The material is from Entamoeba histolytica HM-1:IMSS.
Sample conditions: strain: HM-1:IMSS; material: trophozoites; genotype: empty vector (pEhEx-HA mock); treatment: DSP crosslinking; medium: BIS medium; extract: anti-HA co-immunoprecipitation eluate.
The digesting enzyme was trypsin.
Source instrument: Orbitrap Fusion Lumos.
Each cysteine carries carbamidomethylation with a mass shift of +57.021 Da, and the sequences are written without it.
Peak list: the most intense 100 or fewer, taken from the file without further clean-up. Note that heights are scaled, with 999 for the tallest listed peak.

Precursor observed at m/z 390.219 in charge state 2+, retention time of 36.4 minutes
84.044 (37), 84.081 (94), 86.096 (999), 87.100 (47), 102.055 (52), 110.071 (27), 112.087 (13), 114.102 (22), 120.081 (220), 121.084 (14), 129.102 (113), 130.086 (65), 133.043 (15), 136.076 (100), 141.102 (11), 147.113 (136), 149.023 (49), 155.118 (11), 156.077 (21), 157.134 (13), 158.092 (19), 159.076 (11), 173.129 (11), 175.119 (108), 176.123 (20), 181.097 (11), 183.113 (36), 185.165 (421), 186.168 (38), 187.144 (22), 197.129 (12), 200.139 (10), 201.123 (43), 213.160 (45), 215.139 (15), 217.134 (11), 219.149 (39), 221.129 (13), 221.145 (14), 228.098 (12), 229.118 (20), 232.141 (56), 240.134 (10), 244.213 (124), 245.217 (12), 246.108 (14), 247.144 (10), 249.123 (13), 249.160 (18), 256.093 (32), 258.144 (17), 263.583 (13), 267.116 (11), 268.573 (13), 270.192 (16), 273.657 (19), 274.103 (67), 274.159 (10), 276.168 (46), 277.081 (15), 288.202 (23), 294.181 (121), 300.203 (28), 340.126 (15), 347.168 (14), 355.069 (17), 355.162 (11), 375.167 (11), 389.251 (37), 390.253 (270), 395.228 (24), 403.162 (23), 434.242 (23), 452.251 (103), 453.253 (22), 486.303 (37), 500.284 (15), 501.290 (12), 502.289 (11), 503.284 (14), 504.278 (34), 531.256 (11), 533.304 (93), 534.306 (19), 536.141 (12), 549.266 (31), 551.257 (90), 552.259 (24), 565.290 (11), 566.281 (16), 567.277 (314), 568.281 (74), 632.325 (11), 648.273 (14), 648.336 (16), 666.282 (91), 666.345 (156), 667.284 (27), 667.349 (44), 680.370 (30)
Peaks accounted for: 147.113 y1 +K | 294.181 y2 +F | 395.228 y3 +T | 452.251 y4 +G | 567.277 y5 +D | 666.345 y6 +V | 213.160 b2 +LV | 129.102 y1-H2O | 130.086 y1-NH3 | 276.168 y2-H2O | 434.242 y4-H2O | 549.266 y5-H2O | 648.336 y6-H2O | 185.165 a2 | 159.076 int. GT | 221.129 int. TF-CO | 249.123 int. TF | 256.093 int. DGT-H2O | 274.103 int. DGT | 84.081 imm(K-NH3) | 86.096 imm(L/I) | 120.081 imm(F) | 87.100 imm(L/I) 13C | 121.084 imm(F) 13C | 186.168 a2 13C | 453.253 y4 13C | 568.281 y5 13C | 667.349 y6 13C
Candidate peptides: {"LVDGTFK": "confident"}
Modified residues: none
Chemical formula: C36H58N8O11
Calculated mass: 778.4225 Da
Share of listed intensity explained: 60%
Backbone bonds with an ion: 6 of 6
Source protein: Rab family GTPase (EHI_117960, A0A8U0WP66)
Protein's organism: Entamoeba histolytica
Residues the ladder does not order: none